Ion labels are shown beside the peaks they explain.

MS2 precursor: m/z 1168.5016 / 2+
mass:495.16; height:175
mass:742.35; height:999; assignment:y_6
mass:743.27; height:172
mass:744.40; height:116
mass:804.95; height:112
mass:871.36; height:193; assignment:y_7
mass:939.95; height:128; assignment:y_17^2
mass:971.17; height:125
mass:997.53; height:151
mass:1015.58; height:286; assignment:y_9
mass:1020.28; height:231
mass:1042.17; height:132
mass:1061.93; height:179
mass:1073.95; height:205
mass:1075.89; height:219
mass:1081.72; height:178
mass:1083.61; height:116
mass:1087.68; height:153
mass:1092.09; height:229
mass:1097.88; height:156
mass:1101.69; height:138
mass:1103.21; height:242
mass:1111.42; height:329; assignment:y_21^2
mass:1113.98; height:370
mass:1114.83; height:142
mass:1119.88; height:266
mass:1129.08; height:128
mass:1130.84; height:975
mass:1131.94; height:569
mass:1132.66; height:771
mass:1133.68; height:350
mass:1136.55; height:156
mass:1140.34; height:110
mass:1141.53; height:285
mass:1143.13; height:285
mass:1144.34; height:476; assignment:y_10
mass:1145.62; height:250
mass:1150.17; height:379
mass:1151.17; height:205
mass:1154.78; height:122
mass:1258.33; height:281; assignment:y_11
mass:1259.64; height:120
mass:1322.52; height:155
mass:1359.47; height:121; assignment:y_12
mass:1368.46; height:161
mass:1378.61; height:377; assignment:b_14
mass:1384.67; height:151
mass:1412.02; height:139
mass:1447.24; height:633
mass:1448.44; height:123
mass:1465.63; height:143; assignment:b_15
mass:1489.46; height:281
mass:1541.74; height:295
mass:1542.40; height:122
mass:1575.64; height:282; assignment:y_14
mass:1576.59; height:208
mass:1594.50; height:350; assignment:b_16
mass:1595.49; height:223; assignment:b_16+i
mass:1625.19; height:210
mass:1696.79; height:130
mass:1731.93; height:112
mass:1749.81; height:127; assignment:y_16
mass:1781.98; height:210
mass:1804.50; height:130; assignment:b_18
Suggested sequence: DGGDIESSESTNEGSEPIDEIR 99%
Modifications: none; Formula: C92H146N26O45; Monoisotopic mass: 2334.9935 Da; Intensity explained: 28%; Cleavages seen: 12 of 21; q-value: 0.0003; Source protein: NAD(P)-binding domain-containing protein (KP509_20G008300, A0A8T2SG98); Organism: Ceratopteris richardii; Precursor neutral mass: 2334.989 Da

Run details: The sample comes from Ceratopteris richardii. Sample conditions: run type: fraction series; material: frond extract; extract: native extract, size exclusion chromatography. The enzyme used for digestion was trypsin. Which instrument? Orbitrap Fusion. The fragment scans are low resolution (about ±0.5 m/z).